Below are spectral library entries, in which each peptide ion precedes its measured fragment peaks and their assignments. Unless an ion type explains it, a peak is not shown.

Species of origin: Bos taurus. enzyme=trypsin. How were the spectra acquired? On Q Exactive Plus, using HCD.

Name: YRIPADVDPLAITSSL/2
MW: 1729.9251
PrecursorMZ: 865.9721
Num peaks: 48
132.1019 7 y1
136.0759 22 Imm-Y
147.0767 6 int(SS-CO)
157.1337 7 int(LA-CO)
169.0971 7 int(PA)
171.0763 11 int(TS-H2O)
175.0717 14 int(SS)
183.1496 14 int(IP-CO)
185.1283 8 int(LA)
189.0869 7 int(TS)
197.1284 7 int(IT-H2O)
201.1232 22 y2-H2O
211.1443 13 int(IP)
215.1392 14 int(IT)
219.1339 45 y2
268.1659 9 int(AIT-H2O)
282.1814 24 int(IPA)
286.1769 8 int(AIT)
288.1556 6 y3-H2O
303.1448 7 b2-NH3
306.1667 12 y3
320.1706 9 b2
326.1725 8 int(DPL)
389.2034 7 y4-H2O
395.2649 6 int(PLAI)
397.2086 11 int(IPAD)
407.2131 14 y4
433.2556 10 b3
456.7320 6 b8-H2O^2
465.7371 10 b8^2
498.2177 11 int(PADVD)
514.2647 57 b9^2
520.2975 7 y5
570.8058 28 b10^2
606.3253 65 b11^2
662.8669 13 b12^2
713.3907 13 b13^2
716.3741 33 b6
815.4437 18 b7
912.4521 7 b8-H2O
930.4680 100 b8
1112.6112 11 a10
1140.6061 24 b10
1183.6443 8 a11
1211.6433 77 b11
1296.7333 18 a12
1324.7257 34 b12
1425.7769 6 b13
Match probability: 99%

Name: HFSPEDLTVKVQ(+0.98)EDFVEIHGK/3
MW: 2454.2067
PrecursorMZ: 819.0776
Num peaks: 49
120.0810 8 Imm-F
129.1024 64 y1-H2O
195.0877 10 int(HG)
204.1343 20 y2
228.1707 9 int(VK)
229.1177 4 int(DL)
251.1501 6 int(IH)
257.1396 60 a2
285.1346 100 b2
323.1826 9 y3-H2O
341.1929 57 y3
342.1300 8 int(PED)
354.1555 5 b3-H2O
372.1664 19 b3
429.1605 5 int(SPED)
454.2775 18 y4
455.2105 13 b8-H2O^2
464.2128 6 b8^2
583.3213 12 y5
598.2579 4 b5
618.3252 4 b11-H2O^2
627.3312 10 b11^2
682.3907 7 y6
691.8551 4 b12^2
713.2877 18 b6
715.3748 12 y12^2
808.3607 4 b7-H2O
813.0745 8 precursor-H2O^3
813.8885 5 b14^2
826.3743 12 b7
829.4573 14 y7
871.9746 5 y15^2
909.4116 16 b8-H2O
927.4192 15 b8
944.4843 11 y8
1001.4756 6 b17^2
1008.4785 12 b9-H2O
1026.4894 27 b9
1042.5330 13 y18^2
1073.5258 13 y9
1077.0470 5 y19-H2O^2
1086.0472 25 y19^2
1154.5779 5 b10
1159.5795 12 y20^2
1184.5548 5 y10-H2O
1202.5696 31 y10
1301.6389 28 y11
1429.7327 17 y12
1528.8059 5 y13
Match probability: 99%